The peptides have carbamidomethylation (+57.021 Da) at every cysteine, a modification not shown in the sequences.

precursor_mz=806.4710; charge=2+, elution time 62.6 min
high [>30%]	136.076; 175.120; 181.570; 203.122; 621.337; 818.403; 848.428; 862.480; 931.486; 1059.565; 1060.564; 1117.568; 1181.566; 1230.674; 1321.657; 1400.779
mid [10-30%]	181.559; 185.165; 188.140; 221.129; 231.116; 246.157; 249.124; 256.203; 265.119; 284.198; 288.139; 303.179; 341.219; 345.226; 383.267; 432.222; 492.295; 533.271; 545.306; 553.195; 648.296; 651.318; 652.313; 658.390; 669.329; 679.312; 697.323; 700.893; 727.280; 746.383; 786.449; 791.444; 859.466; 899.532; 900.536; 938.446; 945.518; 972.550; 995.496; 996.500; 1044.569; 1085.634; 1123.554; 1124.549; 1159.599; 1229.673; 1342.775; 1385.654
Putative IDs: {"IVK[Acetyl]K[Acetyl]CLQLIEGAR": 0.90}
Formula: C71H126N20O20S; Calculated mass: 1610.9178 Da; Mass error: +6.0 ppm; Cleavages seen: 10 of 12; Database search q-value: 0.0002; Source protein: Ribosomal lysine N-methyltransferase 4 (RKM4, Q12504); Protein positions: 381-393; Organism: Saccharomyces cerevisiae
Marked peaks:
175.12: y1
185.17: a2
246.16: y2
303.18: y3
383.27: b3
432.22: y4
545.31: y5
658.39: y6
786.45: y7
899.53: y8
1059.57: y9
1229.67: y10

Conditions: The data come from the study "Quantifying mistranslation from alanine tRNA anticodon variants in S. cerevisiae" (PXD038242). Biological source: Saccharomyces cerevisiae. Experimental condition: material: cells; medium: medium lacking leucine and uracil. Protein digestion was performed with trypsin. Fragmentation by HCD; spectra measured on Orbitrap Eclipse.